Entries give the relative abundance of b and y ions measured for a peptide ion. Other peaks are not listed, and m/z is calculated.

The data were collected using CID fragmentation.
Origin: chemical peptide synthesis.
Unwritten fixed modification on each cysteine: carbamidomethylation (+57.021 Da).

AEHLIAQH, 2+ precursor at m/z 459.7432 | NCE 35
mz 156.077 | h 160 | id y1
mz 201.087 | h 30 | id b2
mz 284.135 | h 10 | id y2
mz 338.146 | h 200 | id b3
mz 355.172 | h 170 | id y3
mz 359.703 | h 999 | id y6++
mz 382.208 | h 40 | id b7++
mz 424.225 | h 70 | id y7++
mz 451.230 | h 440 | id b4
mz 468.257 | h 190 | id y4
mz 564.314 | h 170 | id b5
mz 581.341 | h 210 | id y5
mz 635.351 | h 70 | id b6
mz 718.399 | h 80 | id y6
mz 763.410 | h 170 | id b7

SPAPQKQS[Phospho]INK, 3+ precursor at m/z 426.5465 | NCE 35
mz 147.113 | h 21 | id y1
mz 185.092 | h 294 | id b2
mz 256.129 | h 273 | id b3
mz 261.156 | h 63 | id y2
mz 305.171 | h 21 | id b6++
mz 335.152 | h 32 | id y5++
mz 353.182 | h 32 | id b4
mz 369.201 | h 42 | id b7++
mz 374.240 | h 53 | id y3
mz 399.199 | h 84 | id y6++
mz 452.700 | h 21 | id b8++
mz 463.229 | h 494 | id y7++
mz 481.241 | h 84 | id b5
mz 509.242 | h 32 | id b9++
mz 511.755 | h 999 | id y8++
mz 541.238 | h 21 | id y4
mz 547.274 | h 873 | id y9++
mz 566.263 | h 126 | id b10++
mz 595.800 | h 116 | id y10++
mz 609.336 | h 42 | id b6
mz 669.297 | h 11 | id y5

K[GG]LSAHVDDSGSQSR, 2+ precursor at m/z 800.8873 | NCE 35
mz 262.151 | h 10 | id y2
mz 356.229 | h 100 | id b2
mz 390.210 | h 10 | id y3
mz 443.261 | h 70 | id b3
mz 477.242 | h 20 | id y4
mz 490.743 | h 10 | id b8++
mz 514.298 | h 130 | id b4
mz 534.263 | h 80 | id y5
mz 544.242 | h 110 | id y10++
mz 579.760 | h 10 | id y11++
mz 621.295 | h 999 | id y6
mz 623.276 | h 250 | id y12++
mz 651.357 | h 230 | id b5
mz 670.315 | h 40 | id b12++
mz 679.818 | h 70 | id y13++
mz 713.831 | h 20 | id b13++
mz 736.322 | h 480 | id y7
mz 750.426 | h 330 | id b6
mz 851.349 | h 579 | id y8
mz 865.453 | h 220 | id b7
mz 950.417 | h 420 | id y9
mz 980.480 | h 539 | id b8
mz 1067.512 | h 40 | id b9
mz 1087.476 | h 629 | id y10
mz 1124.533 | h 30 | id b10
mz 1158.513 | h 210 | id y11
mz 1211.565 | h 20 | id b11
mz 1245.545 | h 480 | id y12
mz 1339.624 | h 30 | id b12
mz 1358.630 | h 30 | id y13
mz 1426.656 | h 30 | id b13

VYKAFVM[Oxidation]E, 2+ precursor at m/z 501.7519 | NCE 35
mz 148.060 | h 50 | id y1
mz 263.139 | h 390 | id b2
mz 295.096 | h 480 | id y2
mz 354.708 | h 20 | id b6++
mz 370.686 | h 40 | id y6++
mz 391.234 | h 140 | id b3
mz 394.164 | h 240 | id y3
mz 428.225 | h 470 | id b7++
mz 452.218 | h 50 | id y7++
mz 462.271 | h 180 | id b4
mz 541.233 | h 150 | id y4
mz 609.340 | h 200 | id b5
mz 612.270 | h 370 | id y5
mz 708.408 | h 400 | id b6
mz 740.365 | h 999 | id y6
mz 855.443 | h 320 | id b7
mz 903.428 | h 120 | id y7

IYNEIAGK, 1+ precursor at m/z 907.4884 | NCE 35
mz 275.171 | h 190 | id y3
mz 277.155 | h 50 | id b2
mz 388.255 | h 420 | id y4
mz 391.198 | h 170 | id b3
mz 517.298 | h 170 | id y5
mz 520.240 | h 999 | id b4
mz 631.341 | h 679 | id y6
mz 633.324 | h 410 | id b5
mz 704.361 | h 370 | id b6
mz 761.383 | h 160 | id b7
mz 794.404 | h 150 | id y7

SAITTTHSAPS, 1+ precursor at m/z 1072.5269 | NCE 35
mz 498.231 | h 60 | id y5
mz 599.278 | h 60 | id y6
mz 712.362 | h 130 | id b7
mz 799.394 | h 300 | id b8
mz 801.374 | h 40 | id y8
mz 870.432 | h 999 | id b9
mz 914.458 | h 20 | id y9
mz 967.484 | h 100 | id b10
mz 985.495 | h 10 | id y10